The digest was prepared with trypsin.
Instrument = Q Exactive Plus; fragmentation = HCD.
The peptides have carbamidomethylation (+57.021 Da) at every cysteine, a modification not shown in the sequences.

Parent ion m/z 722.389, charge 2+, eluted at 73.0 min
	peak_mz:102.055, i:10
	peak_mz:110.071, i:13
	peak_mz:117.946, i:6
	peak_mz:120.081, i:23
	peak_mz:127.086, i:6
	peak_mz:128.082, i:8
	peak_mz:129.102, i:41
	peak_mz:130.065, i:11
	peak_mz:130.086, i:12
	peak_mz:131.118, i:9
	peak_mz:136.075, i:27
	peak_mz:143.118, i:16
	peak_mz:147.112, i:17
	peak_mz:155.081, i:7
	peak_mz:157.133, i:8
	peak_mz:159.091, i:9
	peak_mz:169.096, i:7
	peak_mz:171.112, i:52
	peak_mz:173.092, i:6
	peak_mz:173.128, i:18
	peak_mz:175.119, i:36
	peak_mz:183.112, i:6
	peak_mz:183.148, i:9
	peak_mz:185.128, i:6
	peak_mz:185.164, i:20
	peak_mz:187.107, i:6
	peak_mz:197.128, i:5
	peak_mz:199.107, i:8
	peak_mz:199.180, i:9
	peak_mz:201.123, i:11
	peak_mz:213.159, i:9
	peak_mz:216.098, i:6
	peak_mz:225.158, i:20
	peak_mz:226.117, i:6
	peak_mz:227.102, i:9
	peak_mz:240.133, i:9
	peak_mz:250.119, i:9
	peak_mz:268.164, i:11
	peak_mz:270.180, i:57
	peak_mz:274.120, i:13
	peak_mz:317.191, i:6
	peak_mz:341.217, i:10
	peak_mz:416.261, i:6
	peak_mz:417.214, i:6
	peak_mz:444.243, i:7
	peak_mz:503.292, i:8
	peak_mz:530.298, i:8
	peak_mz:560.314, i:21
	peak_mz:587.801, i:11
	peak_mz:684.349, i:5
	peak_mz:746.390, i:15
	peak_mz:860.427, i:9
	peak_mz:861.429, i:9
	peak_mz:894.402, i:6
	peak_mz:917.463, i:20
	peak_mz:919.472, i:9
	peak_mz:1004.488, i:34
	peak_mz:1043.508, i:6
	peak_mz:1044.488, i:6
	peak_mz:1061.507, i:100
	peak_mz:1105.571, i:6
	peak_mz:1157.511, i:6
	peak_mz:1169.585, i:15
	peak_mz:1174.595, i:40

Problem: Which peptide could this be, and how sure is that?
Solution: VAVIGSGNWGSVAAR (almost certain)

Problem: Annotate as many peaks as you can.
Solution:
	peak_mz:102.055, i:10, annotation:n/a
	peak_mz:110.071, i:13, annotation:n/a
	peak_mz:117.946, i:6, annotation:n/a
	peak_mz:120.081, i:23, annotation:n/a
	peak_mz:127.086, i:6, annotation:n/a
	peak_mz:128.082, i:8, annotation:n/a
	peak_mz:129.102, i:41, annotation:n/a
	peak_mz:130.065, i:11, annotation:n/a
	peak_mz:130.086, i:12, annotation:n/a
	peak_mz:131.118, i:9, annotation:n/a
	peak_mz:136.075, i:27, annotation:n/a
	peak_mz:143.118, i:16, annotation:a2
	peak_mz:147.112, i:17, annotation:n/a
	peak_mz:155.081, i:7, annotation:n/a
	peak_mz:157.133, i:8, annotation:n/a
	peak_mz:159.091, i:9, annotation:W immonium
	peak_mz:169.096, i:7, annotation:int. SV-18
	peak_mz:171.112, i:52, annotation:b2
	peak_mz:173.092, i:6, annotation:n/a
	peak_mz:173.128, i:18, annotation:n/a
	peak_mz:175.119, i:36, annotation:y1
	peak_mz:183.112, i:6, annotation:n/a
	peak_mz:183.148, i:9, annotation:n/a
	peak_mz:185.128, i:6, annotation:n/a
	peak_mz:185.164, i:20, annotation:int. VI-28
	peak_mz:187.107, i:6, annotation:int. SV
	peak_mz:197.128, i:5, annotation:n/a
	peak_mz:199.107, i:8, annotation:n/a
	peak_mz:199.180, i:9, annotation:n/a
	peak_mz:201.123, i:11, annotation:n/a
	peak_mz:213.159, i:9, annotation:int. VI
	peak_mz:216.098, i:6, annotation:n/a
	peak_mz:225.158, i:20, annotation:n/a
	peak_mz:226.117, i:6, annotation:n/a
	peak_mz:227.102, i:9, annotation:n/a
	peak_mz:240.133, i:9, annotation:n/a
	peak_mz:250.119, i:9, annotation:n/a
	peak_mz:268.164, i:11, annotation:n/a
	peak_mz:270.180, i:57, annotation:b3
	peak_mz:274.120, i:13, annotation:n/a
	peak_mz:317.191, i:6, annotation:y3
	peak_mz:341.217, i:10, annotation:int. AVIG
	peak_mz:416.261, i:6, annotation:y4
	peak_mz:417.214, i:6, annotation:n/a
	peak_mz:444.243, i:7, annotation:n/a
	peak_mz:503.292, i:8, annotation:y5
	peak_mz:530.298, i:8, annotation:n/a
	peak_mz:560.314, i:21, annotation:y6
	peak_mz:587.801, i:11, annotation:y12^2
	peak_mz:684.349, i:5, annotation:n/a
	peak_mz:746.390, i:15, annotation:y7
	peak_mz:860.427, i:9, annotation:y8
	peak_mz:861.429, i:9, annotation:y8 M+1
	peak_mz:894.402, i:6, annotation:n/a
	peak_mz:917.463, i:20, annotation:y9
	peak_mz:919.472, i:9, annotation:n/a
	peak_mz:1004.488, i:34, annotation:y10
	peak_mz:1043.508, i:6, annotation:y11-18
	peak_mz:1044.488, i:6, annotation:y11-17
	peak_mz:1061.507, i:100, annotation:y11
	peak_mz:1105.571, i:6, annotation:n/a
	peak_mz:1157.511, i:6, annotation:n/a
	peak_mz:1169.585, i:15, annotation:n/a
	peak_mz:1174.595, i:40, annotation:y12